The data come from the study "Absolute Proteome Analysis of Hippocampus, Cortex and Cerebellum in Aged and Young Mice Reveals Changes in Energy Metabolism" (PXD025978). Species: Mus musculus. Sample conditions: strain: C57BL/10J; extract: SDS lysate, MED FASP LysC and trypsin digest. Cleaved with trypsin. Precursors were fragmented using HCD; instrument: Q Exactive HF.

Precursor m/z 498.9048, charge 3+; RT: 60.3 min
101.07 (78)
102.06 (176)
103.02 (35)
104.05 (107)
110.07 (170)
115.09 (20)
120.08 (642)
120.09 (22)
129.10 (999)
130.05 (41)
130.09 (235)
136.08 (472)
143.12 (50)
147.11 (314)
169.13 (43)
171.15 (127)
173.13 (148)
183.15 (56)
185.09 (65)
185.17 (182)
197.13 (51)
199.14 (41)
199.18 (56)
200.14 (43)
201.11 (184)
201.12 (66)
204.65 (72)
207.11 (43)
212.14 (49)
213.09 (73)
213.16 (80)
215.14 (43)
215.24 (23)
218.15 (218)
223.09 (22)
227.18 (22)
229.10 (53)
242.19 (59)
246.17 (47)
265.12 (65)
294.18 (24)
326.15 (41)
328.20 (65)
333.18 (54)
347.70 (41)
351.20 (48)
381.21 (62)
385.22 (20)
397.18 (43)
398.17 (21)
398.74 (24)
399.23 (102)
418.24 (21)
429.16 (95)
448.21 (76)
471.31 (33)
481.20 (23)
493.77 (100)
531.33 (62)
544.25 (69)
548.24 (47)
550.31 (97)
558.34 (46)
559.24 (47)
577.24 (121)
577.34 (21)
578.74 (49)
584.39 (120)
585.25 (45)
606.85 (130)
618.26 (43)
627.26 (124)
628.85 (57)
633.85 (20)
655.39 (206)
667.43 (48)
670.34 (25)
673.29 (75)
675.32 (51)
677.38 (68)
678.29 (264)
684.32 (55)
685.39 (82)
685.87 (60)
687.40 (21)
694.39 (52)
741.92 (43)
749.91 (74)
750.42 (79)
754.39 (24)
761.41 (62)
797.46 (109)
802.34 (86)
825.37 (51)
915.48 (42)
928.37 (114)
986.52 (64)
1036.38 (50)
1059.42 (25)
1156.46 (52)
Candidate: IKPPMCFTEDDAK
Match confidence: confident
Mods: none
Share of listed intensity explained: 45%
Cleavages seen: 11 of 12
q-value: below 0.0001
Fragment ions: [(147.11, "y1"), (218.15, "y2"), (333.18, "y3"), (448.21, "y4"), (577.24, "y5"), (678.29, "y6"), (825.37, "y7"), (928.37, "y8"), (1059.42, "y9"), (1156.46, "y10"), (578.74, "y10(2+)"), (627.26, "y11(2+)"), (242.19, "b2"), (670.34, "b6"), (129.10, "y1-H2O"), (130.09, "y1-NH3"), (200.14, "y2-H2O"), (201.12, "y2-NH3"), (559.24, "y5-H2O"), (618.26, "y11-H2O(2+)"), (550.31, "b5-NH3"), (326.15, "int(PPM)"), (429.16, "int(PPMC)"), (102.06, "E immonium"), (104.05, "M immonium"), (120.08, "F immonium")]